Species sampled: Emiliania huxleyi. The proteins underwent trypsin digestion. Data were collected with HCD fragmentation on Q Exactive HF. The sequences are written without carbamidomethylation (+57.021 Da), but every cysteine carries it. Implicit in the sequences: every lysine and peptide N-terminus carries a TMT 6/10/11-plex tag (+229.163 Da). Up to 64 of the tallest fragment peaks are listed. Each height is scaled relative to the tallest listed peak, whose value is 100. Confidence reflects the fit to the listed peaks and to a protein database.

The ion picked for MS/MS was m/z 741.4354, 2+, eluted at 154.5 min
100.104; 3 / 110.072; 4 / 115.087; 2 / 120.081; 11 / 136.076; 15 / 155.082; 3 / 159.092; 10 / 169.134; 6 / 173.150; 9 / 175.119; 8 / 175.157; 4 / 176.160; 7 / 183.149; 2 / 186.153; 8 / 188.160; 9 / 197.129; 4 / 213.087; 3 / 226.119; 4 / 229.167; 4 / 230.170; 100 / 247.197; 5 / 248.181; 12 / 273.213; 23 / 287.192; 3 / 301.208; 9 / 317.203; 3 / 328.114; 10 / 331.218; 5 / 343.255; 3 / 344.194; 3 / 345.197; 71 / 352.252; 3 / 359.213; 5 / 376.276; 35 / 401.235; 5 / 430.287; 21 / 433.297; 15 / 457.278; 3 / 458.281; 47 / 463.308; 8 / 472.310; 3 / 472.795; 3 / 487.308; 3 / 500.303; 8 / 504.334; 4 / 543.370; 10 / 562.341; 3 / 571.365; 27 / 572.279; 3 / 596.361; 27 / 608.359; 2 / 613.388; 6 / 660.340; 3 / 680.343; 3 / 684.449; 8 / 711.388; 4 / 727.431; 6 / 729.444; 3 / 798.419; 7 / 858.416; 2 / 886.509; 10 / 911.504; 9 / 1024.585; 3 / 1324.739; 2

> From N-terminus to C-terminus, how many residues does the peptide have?
9 amino acid residues.

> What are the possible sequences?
{"DLILSDYGK": "high"}

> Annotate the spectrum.
136.076 -> immonium Y; 230.170 -> cleaved tag; 317.203 -> a1; 345.197 -> b1; 376.276 -> y1; 430.287 -> a2; 433.297 -> y2; 458.281 -> b2; 543.370 -> a3; 571.365 -> b3; 596.361 -> y3; 684.449 -> b4; 711.388 -> y4; 798.419 -> y5; 886.509 -> b6; 911.504 -> y6; 1024.585 -> y7

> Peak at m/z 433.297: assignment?
The peak at m/z 433.297 is the ion y2, which here means the last 2 residues (GK), charge 1+.

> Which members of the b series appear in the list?
b1, b2, b3, b4 and b6.

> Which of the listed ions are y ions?
y1, y2, y3, y4, y5, y6 and y7.

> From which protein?
MPN domain-containing protein (EHUX00137_LOCUS11284, A0A7S3W857), residues 2009 to 2017 (other genes whose proteins hold it: 1).